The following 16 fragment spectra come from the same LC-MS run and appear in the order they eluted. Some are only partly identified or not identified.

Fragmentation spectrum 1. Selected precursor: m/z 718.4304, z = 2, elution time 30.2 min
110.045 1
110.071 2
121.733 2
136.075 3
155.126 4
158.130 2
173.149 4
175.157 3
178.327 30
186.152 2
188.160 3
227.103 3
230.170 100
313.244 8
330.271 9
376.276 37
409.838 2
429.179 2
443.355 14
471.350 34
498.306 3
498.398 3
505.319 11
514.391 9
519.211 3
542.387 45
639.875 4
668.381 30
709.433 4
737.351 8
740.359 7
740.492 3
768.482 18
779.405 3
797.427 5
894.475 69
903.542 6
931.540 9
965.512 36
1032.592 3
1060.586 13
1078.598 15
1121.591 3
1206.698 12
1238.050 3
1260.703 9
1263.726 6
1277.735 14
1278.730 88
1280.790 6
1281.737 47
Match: K[TMT6plex]LAPEYEK[TMT6plex] - 0.65; alternatively [TMT6plex]-KLAPEYEK[TMT6plex] - 0.30
Positional isomers that this scan does not fully resolve.
Organism: Homo sapiens
Labelled peaks, taking the likeliest candidate: 376.276 y1 +K[TMT6plex]; 505.319 y2 +E; 668.381 y3 +Y; 797.427 y4 +E; 894.475 y5 +P; 965.512 y6 +A; 1078.598 y7 +L; 471.350 b2 +K[TMT6plex]L; 542.387 b3 +A; 768.482 b5 +PE; 931.540 b6 +Y; 1060.586 b7 +E; 330.271 a1; 443.355 a2; 514.391 a3; 740.492 a5; 1032.592 a7; 709.433 p-18^2; 227.103 internal PE; 519.211 internal PEYE; 136.075 imm. Y; 230.170 tag ion

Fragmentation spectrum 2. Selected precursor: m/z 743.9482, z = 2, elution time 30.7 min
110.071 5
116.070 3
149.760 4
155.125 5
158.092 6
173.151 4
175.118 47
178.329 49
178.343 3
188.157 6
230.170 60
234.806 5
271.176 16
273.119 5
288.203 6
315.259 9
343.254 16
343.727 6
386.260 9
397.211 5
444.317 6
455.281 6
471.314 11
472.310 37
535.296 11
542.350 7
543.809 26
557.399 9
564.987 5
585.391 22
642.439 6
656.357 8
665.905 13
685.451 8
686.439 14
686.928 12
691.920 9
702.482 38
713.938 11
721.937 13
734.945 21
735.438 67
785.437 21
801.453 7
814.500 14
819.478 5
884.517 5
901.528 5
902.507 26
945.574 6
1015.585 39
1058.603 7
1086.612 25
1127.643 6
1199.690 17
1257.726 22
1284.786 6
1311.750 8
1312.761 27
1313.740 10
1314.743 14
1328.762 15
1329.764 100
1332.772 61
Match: NK[TMT6plex]ITQSNAILR - 0.99
Calculated mass: 1485.8830 Da | Precursor error: -0.8 ppm | Organism: Homo sapiens | Order not fixed by the main ion series: none
Labelled peaks: 175.118 y1 +R; 288.203 y2 +L; 801.453 y7; 902.507 y8 +T; 686.928 y10^2 +K[TMT6plex]I; 472.310 b2 +NK[TMT6plex]; 585.391 b3 +I; 686.439 b4 +T; 814.500 b5 +Q; 901.528 b6 +S; 1015.585 b7 +N; 1086.612 b8 +A; 543.809 b8^2; 1199.690 b9 +I; 1312.761 b10 +L; 158.092 y1-17; 271.176 y2-17; 455.281 b2-17; 884.517 b6-17; 535.296 b8-17^2; 444.317 a2; 557.399 a3; 1284.786 a10; 734.945 p-18^2; 735.438 p-17^2; 273.119 internal SNA; 230.170 tag ion

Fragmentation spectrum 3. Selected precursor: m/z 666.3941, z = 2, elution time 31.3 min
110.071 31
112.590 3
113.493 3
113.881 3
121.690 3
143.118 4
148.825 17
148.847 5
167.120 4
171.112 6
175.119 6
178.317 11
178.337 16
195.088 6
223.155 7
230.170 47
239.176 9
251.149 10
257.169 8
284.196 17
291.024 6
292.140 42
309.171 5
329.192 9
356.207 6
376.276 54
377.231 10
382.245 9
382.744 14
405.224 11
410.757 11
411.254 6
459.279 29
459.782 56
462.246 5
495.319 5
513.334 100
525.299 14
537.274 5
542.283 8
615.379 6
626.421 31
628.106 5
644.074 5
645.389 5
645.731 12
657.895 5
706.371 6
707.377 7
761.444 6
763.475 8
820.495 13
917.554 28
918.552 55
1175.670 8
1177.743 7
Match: IGIMPGHIHK[TMT6plex] - 0.99
Calculated mass: 1330.7747 Da | Precursor error: -0.8 ppm | Organism: Homo sapiens | Order not fixed by the main ion series: I1-G2
Labelled peaks: 376.276 y1 +K[TMT6plex]; 513.334 y2 +H; 626.421 y3 +I; 763.475 y4 +H; 820.495 y5 +G; 410.757 y5^2; 917.554 y6 +P; 459.279 y6^2; 171.112 b2 +IG; 284.196 b3 +I; 706.371 b7; 143.118 a2; 195.088 internal GH; 223.155 internal HI-28; 251.149 internal HI; 292.140 internal PGH; 405.224 internal PGHI; 542.283 internal PGHIH; 110.071 imm. H; 230.170 tag ion

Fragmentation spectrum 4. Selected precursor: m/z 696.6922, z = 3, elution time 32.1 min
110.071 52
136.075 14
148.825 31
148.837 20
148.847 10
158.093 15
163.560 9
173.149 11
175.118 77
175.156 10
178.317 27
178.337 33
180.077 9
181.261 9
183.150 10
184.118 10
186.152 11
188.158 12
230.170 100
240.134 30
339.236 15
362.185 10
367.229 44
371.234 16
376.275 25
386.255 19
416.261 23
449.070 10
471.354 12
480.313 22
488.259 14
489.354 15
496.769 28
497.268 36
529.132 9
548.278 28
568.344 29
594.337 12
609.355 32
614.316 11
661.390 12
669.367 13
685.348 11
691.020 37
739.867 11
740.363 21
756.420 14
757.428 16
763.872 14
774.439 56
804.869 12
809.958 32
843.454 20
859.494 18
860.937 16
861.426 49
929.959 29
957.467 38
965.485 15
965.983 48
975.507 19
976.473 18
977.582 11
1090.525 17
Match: [TMT6plex]-HLEFSHDQYRELQR with an M+1 precursor - 0.99
Calculated mass: 2086.0547 Da | Organism: Homo sapiens | Order not fixed by the main ion series: H6-D7, Q8-E11, L12-Q13
Labelled peaks: 175.118 y1 +R; 416.261 y3 +LQ; 496.769 y7^2; 739.867 y11^2; 860.937 y13^2 +LE; 367.229 b1 +[TMT6plex]-H; 184.118 b1^2; 480.313 b2 +L; 609.355 b3 +E; 756.420 b4 +F; 843.454 b5 +S; 548.278 b7^2 +HD; 158.093 y1-17; 975.507 y7-17; 488.259 y7-17^2; 1090.525 y8-17; 339.236 a1; 110.071 imm. H; 136.075 imm. Y; 230.170 tag ion; 497.268 y7^2+i; 740.363 y11^2+i; 757.428 b4+i

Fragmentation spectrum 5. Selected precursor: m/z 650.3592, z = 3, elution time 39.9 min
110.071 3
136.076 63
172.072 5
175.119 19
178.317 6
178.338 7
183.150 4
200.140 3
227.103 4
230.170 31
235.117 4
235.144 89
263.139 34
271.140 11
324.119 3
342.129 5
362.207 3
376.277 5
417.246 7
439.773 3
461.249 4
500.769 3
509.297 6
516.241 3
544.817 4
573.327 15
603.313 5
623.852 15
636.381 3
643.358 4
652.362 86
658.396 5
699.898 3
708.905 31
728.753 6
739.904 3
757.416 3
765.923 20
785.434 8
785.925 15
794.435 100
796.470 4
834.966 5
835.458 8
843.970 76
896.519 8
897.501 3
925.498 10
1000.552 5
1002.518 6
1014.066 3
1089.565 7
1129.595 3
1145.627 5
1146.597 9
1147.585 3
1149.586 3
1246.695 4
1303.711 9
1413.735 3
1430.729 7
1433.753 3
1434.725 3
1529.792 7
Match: VYVGNLGTGAGK[TMT6plex]GELER - 0.99
Calculated mass: 1948.0581 Da | Precursor error: -1.2 ppm | Organism: Homo sapiens | Order not fixed by the main ion series: G11-K12, G13-E14, L15-E16
Labelled peaks: 175.119 y1 +R; 417.246 y3 +LE; 603.313 y5 +GE; 509.297 y7^2 +GK[TMT6plex]; 544.817 y8^2 +A; 573.327 y9^2 +G; 1246.695 y10 +T; 623.852 y10^2; 1303.711 y11 +G; 652.362 y11^2; 708.905 y12^2 +L; 765.923 y13^2 +N; 794.435 y14^2 +G; 843.970 y15^2 +V; 925.498 y16^2 +Y; 263.139 b2 +VY; 362.207 b3 +V; 643.358 y11-18^2; 699.898 y12-18^2; 757.416 y13-17^2; 785.434 y14-18^2; 785.925 y14-17^2; 834.966 y15-18^2; 835.458 y15-17^2; 516.241 b5-17; 235.144 a2; 172.072 internal GN; 271.140 internal VGN; 136.076 imm. Y; 230.170 tag ion

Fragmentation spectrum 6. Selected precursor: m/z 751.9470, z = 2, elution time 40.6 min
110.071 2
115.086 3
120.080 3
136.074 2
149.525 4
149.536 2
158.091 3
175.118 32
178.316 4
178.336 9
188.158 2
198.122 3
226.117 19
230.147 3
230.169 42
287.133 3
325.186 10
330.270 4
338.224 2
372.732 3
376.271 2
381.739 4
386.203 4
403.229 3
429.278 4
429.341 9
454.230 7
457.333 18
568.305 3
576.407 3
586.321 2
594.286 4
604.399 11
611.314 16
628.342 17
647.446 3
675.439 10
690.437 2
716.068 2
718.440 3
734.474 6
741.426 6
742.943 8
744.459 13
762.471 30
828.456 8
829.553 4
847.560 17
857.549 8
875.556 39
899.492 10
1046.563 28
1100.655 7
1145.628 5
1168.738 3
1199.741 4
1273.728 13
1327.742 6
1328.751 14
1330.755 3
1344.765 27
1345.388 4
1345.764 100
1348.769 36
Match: K[TMT6plex]VFASLPQVER - 0.70; alternatively [TMT6plex]-KVFASLPQVER - 0.25
Positional isomers that this scan does not fully resolve.
Organism: Homo sapiens
Labelled peaks, taking the likeliest candidate: 175.118 y1 +R; 403.229 y3 +VE; 628.342 y5 +PQ; 741.426 y6 +L; 828.456 y7 +S; 899.492 y8 +A; 1046.563 y9 +F; 1145.628 y10 +V; 457.333 b2 +K[TMT6plex]V; 604.399 b3 +F; 675.439 b4 +A; 762.471 b5 +S; 381.739 b5^2; 875.556 b6 +L; 1100.655 b8 +PQ; 1199.741 b9 +V; 158.091 y1-17; 287.133 y2-17; 386.203 y3-17; 611.314 y5-17; 744.459 b5-18; 372.732 b5-18^2; 857.549 b6-18; 429.278 b6-18^2; 330.270 a1; 429.341 a2; 576.407 a3; 647.446 a4; 734.474 a5; 847.560 a6; 742.943 p-18^2; 198.122 internal PQ-28; 226.117 internal PQ; 325.186 internal PQV; 454.230 internal PQVE; 120.080 imm. F; 230.169 tag ion

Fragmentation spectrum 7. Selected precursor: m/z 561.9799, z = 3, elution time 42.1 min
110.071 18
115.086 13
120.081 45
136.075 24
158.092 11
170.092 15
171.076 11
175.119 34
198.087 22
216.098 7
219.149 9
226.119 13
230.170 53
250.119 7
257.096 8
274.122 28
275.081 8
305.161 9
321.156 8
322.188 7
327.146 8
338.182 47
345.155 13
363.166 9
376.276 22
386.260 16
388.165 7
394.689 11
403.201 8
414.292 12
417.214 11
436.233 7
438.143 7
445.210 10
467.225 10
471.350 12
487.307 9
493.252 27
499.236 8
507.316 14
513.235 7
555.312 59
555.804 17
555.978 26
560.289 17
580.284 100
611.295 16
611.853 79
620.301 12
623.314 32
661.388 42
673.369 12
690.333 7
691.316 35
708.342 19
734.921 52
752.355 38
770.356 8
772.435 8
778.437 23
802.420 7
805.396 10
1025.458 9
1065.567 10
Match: QSFVLK[TMT6plex]EGVEYR - 0.99
Calculated mass: 1682.9195 Da | Precursor error: -0.9 ppm | Organism: Homo sapiens | Order not fixed by the main ion series: G8-V9
Labelled peaks: 175.119 y1 +R; 338.182 y2 +Y; 467.225 y3 +E; 623.314 y5 +GV; 752.355 y6 +E; 555.312 y7^2 +K[TMT6plex]; 611.853 y8^2 +L; 661.388 y9^2 +V; 734.921 y10^2 +F; 778.437 y11^2 +S; 216.098 b2 +QS; 363.166 b3 +F; 158.092 y1-17; 321.156 y2-17; 198.087 b2-18; 345.155 b3-18; 445.210 b4-17; 555.978 p-18^3; 471.350 internal LK[TMT6plex]; 487.307 internal K[TMT6plex]E; 120.081 imm. F; 136.075 imm. Y; 230.170 tag ion

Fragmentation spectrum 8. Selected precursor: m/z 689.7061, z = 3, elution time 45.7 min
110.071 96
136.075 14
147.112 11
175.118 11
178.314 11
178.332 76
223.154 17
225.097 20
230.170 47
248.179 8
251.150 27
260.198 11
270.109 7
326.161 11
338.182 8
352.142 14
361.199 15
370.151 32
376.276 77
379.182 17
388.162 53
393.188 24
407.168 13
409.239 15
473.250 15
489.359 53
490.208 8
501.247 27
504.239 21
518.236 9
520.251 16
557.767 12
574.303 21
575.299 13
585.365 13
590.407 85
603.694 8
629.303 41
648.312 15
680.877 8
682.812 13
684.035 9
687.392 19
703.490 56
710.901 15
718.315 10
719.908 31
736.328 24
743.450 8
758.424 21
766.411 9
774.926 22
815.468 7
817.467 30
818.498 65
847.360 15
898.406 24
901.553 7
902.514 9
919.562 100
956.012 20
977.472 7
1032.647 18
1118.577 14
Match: YSHLQPGDHLTDITLK[TMT6plex] - 0.99
Calculated mass: 2066.0999 Da | Precursor error: -1.7 ppm | Organism: Homo sapiens | Order not fixed by the main ion series: Y1-H3, P6-D8, T11-D12
Labelled peaks: 376.276 y1 +K[TMT6plex]; 489.359 y2 +L; 590.407 y3 +T; 703.490 y4 +I; 919.562 y6 +TD; 1032.647 y7 +L; 719.908 y11^2; 388.162 b3 +YSH; 501.247 b4 +L; 629.303 b5 +Q; 898.406 b8 +PGD; 518.236 b9^2 +H; 682.812 b12^2 +LTD; 901.553 y6-18; 710.901 y11-18^2; 774.926 y12-18^2; 370.151 b3-18; 473.250 a4; 684.035 p-17^3; 223.154 internal HL-28; 225.097 internal SH; 251.150 internal HL; 270.109 internal PGD; 338.182 internal SHL; 407.168 internal PGDH; 520.251 internal PGDHL; 110.071 imm. H; 136.075 imm. Y; 230.170 tag ion

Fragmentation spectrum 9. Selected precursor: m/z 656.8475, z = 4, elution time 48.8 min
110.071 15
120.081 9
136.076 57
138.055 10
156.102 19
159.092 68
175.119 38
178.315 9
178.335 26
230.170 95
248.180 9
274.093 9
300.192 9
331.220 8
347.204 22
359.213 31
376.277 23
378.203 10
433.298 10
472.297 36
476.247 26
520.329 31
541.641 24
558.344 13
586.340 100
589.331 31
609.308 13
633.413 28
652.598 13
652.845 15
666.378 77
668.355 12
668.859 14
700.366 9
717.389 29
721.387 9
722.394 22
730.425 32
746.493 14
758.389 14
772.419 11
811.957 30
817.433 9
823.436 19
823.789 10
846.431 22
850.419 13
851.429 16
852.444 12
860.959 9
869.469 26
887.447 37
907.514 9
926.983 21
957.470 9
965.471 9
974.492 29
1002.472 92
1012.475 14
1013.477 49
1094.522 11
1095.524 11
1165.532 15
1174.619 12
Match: ELNWDDYK[TMT6plex]K[TMT6plex]QEQLETAR - 0.99
Calculated mass: 2623.3648 Da | Precursor error: -1.5 ppm | Organism: Homo sapiens | Order not fixed by the main ion series: E1-K8, T15-A16
Labelled peaks: 175.119 y1 +R; 347.204 y3 +TA; 476.247 y4 +E; 589.331 y5 +L; 717.389 y6 +Q; 846.431 y7 +E; 974.492 y8 +Q; 666.378 y9^2 +K[TMT6plex]; 817.433 b16^3; 700.366 y6-17; 957.470 y8-17; 652.598 p-17^4; 136.076 imm. Y; 159.092 imm. W; 230.170 tag ion; 652.845 p-17^4+i

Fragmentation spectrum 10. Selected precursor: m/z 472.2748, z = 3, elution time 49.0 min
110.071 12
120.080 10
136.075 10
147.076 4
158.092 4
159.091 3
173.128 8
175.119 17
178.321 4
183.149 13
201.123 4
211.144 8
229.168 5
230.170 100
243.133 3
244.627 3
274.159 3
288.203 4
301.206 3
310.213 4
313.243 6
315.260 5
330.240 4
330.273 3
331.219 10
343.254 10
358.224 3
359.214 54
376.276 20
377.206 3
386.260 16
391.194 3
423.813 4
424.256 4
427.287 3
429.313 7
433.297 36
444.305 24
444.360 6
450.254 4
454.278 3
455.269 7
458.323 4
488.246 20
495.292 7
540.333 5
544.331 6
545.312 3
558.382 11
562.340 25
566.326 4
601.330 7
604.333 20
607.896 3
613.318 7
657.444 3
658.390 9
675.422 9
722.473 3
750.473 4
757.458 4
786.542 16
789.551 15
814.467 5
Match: SSPLVNAALEGK[TMT6plex] - 0.80
Labelled peaks: 376.276 y1 +K[TMT6plex]; 433.297 y2 +G; 562.340 y3 +E; 675.422 y4 +L; 544.331 y3-18; 545.312 y3-17; 658.390 y4-17; 147.076 a2; 230.170 tag ion

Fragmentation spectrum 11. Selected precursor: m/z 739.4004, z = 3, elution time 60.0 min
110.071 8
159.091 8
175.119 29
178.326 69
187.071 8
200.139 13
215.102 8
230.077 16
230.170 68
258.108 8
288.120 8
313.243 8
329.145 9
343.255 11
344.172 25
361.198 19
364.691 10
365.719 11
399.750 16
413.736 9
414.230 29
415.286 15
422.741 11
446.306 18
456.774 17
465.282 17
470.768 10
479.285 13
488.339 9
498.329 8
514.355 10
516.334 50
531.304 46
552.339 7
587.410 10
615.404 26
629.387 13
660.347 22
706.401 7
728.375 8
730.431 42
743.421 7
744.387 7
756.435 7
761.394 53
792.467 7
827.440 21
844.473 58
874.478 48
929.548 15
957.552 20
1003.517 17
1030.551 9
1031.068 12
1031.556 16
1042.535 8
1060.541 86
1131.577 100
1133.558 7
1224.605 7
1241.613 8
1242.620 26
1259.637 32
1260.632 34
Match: TGK[TMT6plex]VDNIQAGELTEGIWR - 0.99
Calculated mass: 2215.1800 Da | Precursor error: -0.3 ppm | Organism: Homo sapiens | Order not fixed by the main ion series: T1-K3, G15-I16
Labelled peaks: 175.119 y1 +R; 361.198 y2 +W; 531.304 y4 +GI; 660.347 y5 +E; 761.394 y6 +T; 874.478 y7 +L; 1003.517 y8 +E; 1060.541 y9 +G; 1131.577 y10 +A; 1259.637 y11 +Q; 516.334 b3 +TGK[TMT6plex]; 615.404 b4 +V; 730.431 b5 +D; 365.719 b5^2; 844.473 b6 +N; 422.741 b6^2; 957.552 b7 +I; 479.285 b7^2; 344.172 y2-17; 1042.535 y9-18; 1241.613 y11-18; 1242.620 y11-17; 498.329 b3-18; 827.440 b6-17; 413.736 b6-18^2; 414.230 b6-17^2; 470.768 b7-17^2; 488.339 a3; 587.410 a4; 187.071 internal GE; 215.102 internal VD; 230.077 internal DN; 258.108 internal AGE; 288.120 internal TEG; 329.145 internal VDN; 415.286 internal GK[TMT6plex]; 514.355 internal GK[TMT6plex]V; 159.091 imm. W; 230.170 tag ion; 1260.632 y11+i

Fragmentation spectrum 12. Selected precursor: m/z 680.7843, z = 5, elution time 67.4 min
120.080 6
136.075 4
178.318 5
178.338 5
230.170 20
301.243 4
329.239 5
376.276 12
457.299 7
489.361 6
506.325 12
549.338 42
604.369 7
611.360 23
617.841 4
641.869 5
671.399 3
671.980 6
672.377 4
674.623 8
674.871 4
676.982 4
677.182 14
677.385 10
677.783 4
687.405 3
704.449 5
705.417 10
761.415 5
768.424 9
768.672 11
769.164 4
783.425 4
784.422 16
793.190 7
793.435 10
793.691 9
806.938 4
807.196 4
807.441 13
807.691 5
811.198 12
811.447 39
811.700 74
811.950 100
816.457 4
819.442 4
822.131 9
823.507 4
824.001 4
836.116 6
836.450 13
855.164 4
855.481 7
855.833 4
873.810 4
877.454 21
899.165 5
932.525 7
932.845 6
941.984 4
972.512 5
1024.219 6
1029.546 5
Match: no reliable match

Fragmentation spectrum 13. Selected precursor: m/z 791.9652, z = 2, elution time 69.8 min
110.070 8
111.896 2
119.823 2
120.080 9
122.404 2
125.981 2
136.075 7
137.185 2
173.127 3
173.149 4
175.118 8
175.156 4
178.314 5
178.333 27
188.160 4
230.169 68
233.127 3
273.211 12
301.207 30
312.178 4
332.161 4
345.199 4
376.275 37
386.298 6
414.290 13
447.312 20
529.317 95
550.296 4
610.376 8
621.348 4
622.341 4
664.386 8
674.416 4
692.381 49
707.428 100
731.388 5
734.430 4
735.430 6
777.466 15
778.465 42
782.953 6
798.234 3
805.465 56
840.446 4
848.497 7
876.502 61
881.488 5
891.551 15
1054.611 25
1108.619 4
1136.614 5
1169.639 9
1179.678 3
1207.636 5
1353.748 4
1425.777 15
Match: [TMT6plex]-ALDYLAPYAK[TMT6plex] - 0.99
Calculated mass: 1581.9172 Da | Precursor error: -0.9 ppm | Organism: Homo sapiens | Order not fixed by the main ion series: none
Labelled peaks: 376.275 y1 +K[TMT6plex]; 447.312 y2 +A; 610.376 y3 +Y; 707.428 y4 +P; 778.465 y5 +A; 891.551 y6 +L; 1054.611 y7 +Y; 1169.639 y8 +D; 301.207 b1 +[TMT6plex]-A; 414.290 b2 +L; 529.317 b3 +D; 692.381 b4 +Y; 805.465 b5 +L; 876.502 b6 +A; 1136.614 b8 +PY; 273.211 a1; 386.298 a2; 664.386 a4; 777.466 a5; 1108.619 a8; 782.953 p-18^2; 332.161 internal APY; 136.075 imm. Y; 230.169 tag ion

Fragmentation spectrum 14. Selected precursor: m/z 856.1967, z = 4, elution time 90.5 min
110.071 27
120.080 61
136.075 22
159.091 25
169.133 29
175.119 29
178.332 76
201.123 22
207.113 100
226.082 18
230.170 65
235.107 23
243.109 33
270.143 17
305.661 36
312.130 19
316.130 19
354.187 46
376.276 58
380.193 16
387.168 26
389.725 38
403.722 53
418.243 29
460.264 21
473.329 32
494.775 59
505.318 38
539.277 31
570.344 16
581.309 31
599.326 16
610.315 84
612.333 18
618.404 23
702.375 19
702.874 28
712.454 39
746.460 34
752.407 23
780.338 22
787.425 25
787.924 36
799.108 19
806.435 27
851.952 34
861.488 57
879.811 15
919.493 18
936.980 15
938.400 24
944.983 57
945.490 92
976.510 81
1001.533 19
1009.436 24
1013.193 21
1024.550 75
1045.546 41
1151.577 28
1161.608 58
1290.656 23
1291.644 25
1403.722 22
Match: [TMT6plex]-GHDAPVLSLSFDPK[TMT6plex]DIFLASASC[Carbamidomethyl]DGSVR with an M+2 precursor - 0.90
Calculated mass: 3418.7597 Da | Organism: Homo sapiens | Order not fixed by the main ion series: G1-D3, S8-D12, P13-L18, S20-A21, S22-D24, G25-V27
Labelled peaks: 175.119 y1 +R; 418.243 y4 +GSV; 780.338 y7 +SC[Carbamidomethyl]D; 938.400 y9 +SA; 1009.436 y10 +A; 976.510 y16^2; 539.277 b3 +[TMT6plex]-GHD; 270.143 b3^2; 610.315 b4 +A; 305.661 b4^2; 354.187 b5^2 +P; 806.435 b6 +V; 403.722 b6^2; 460.264 b7^2 +L; 494.775 b8-18^2; 570.344 internal DPK[TMT6plex]; 110.071 imm. H; 120.080 imm. F; 230.170 tag ion

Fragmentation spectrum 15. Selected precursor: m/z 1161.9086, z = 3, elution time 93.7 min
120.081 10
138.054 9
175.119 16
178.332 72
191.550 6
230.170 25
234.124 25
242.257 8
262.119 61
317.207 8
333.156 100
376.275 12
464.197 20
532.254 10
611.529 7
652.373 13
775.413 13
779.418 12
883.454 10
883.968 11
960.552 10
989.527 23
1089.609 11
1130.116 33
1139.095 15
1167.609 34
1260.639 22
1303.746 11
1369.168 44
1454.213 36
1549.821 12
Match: NFAMIGLGC[Carbamidomethyl]GEGGEIIVTDMDTIEK[TMT6plex]SNLNR - 0.90
Calculated mass: 3482.7047 Da | Precursor error: -0.2 ppm | Organism: Homo sapiens | Order not fixed by the main ion series: N1-F2, G6-L7, G8-C9, G10-E11, G13-I15, I16-V17, T18-D19, M20-D21, T22-I23, E24-N29
Labelled peaks: 175.119 y1 +R; 1089.609 y7; 1303.746 y9 +TI; 652.373 y9^2; 1549.821 y11 +MD; 775.413 y11^2; 883.454 y13^2 +TD; 989.527 y15^2 +IV; 1139.095 y18^2 +GEI; 1167.609 y19^2 +G; 1260.639 y21^2 +GE; 1369.168 y23^2 +GC[Carbamidomethyl]; 1454.213 y25^2 +GL; 262.119 b2 +NF; 333.156 b3 +A; 464.197 b4 +M; 234.124 a2; 120.081 imm. F; 230.170 tag ion

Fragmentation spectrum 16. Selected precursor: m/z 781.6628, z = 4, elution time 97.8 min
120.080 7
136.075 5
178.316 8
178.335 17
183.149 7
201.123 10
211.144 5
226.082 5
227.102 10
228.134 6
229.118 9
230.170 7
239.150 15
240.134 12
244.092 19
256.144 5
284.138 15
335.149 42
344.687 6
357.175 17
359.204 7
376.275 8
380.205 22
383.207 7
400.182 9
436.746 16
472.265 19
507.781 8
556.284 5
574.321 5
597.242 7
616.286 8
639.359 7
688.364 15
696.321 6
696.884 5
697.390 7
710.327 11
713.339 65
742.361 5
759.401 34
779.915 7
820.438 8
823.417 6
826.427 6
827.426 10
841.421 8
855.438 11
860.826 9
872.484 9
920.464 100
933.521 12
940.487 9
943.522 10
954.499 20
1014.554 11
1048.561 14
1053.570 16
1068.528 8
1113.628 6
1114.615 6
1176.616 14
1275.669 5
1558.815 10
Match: [TMT6plex]-AIC[Carbamidomethyl]NALAAVETPEITSALNQLPPC[Carbamidomethyl]PSR with an M+1 precursor - 0.99
Calculated mass: 3121.6103 Da | Organism: Homo sapiens | Order not fixed by the main ion series: A1-C3, E10-L18, N19-Q20, P23-C24, P25-R27
Labelled peaks: 359.204 y3 +PSR; 616.286 y5 +PC[Carbamidomethyl]; 713.339 y6 +P; 357.175 y6^2; 826.427 y7 +L; 1068.528 y9 +NQ; 574.321 b3 +[TMT6plex]-AIC[Carbamidomethyl]; 688.364 b4 +N; 759.401 b5 +A; 872.484 b6 +L; 943.522 b7 +A; 1014.554 b8 +A; 1113.628 b9 +V; 230.170 tag ion; 827.426 y7+i

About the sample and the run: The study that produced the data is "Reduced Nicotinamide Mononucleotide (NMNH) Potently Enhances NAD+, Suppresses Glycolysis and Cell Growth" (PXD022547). Derived from Homo sapiens. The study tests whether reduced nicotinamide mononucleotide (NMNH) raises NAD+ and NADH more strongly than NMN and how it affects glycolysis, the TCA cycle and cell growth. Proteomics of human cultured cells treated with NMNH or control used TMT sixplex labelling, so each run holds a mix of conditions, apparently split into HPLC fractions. Proteins extracted in 8 M urea, reduced, alkylated, trypsin digested 14 h, TMT sixplex labelled, pooled, desalted, HPLC fractionated; nano-LC-MS/MS on Orbitrap Fusion Lumos in data-dependent acquisition. The sample: material: cultured cells. The proteins had been digested by trypsin. For these measurements the instrument was Orbitrap Fusion Lumos and fragmentation was done by HCD.